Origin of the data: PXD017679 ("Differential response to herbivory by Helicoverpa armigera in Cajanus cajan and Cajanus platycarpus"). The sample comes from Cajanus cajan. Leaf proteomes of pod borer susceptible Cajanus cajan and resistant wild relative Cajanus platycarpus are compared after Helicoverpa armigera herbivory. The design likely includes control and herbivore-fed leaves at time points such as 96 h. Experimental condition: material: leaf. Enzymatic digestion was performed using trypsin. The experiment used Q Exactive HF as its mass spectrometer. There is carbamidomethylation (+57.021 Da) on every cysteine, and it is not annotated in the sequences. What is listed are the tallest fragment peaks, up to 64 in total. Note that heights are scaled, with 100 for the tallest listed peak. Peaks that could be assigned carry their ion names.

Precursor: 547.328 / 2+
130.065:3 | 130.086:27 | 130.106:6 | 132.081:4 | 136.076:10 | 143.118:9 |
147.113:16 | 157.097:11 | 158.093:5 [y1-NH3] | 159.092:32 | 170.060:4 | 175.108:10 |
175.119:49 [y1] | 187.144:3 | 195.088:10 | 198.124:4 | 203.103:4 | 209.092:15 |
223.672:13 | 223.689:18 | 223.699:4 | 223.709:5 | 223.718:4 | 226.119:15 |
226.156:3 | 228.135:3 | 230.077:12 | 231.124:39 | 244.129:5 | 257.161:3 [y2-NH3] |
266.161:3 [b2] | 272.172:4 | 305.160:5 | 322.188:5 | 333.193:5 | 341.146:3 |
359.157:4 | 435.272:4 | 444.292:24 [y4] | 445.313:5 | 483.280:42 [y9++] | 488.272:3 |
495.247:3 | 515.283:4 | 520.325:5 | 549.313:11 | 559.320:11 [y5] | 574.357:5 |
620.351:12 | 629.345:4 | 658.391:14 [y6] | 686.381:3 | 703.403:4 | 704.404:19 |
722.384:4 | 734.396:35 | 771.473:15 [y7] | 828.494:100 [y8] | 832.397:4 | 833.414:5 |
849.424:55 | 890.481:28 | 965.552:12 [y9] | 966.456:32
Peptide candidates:
  KHGLVDAVVR - 99%
Mods: none
Elemental formula: C48H84N16O13
Share of listed intensity explained: 33%
Bonds covered: 7 of 9
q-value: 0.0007
Taxon: Cajanus cajan
Precursor neutral mass: 1092.641 Da
Order not fixed by the main ion series: A7-V9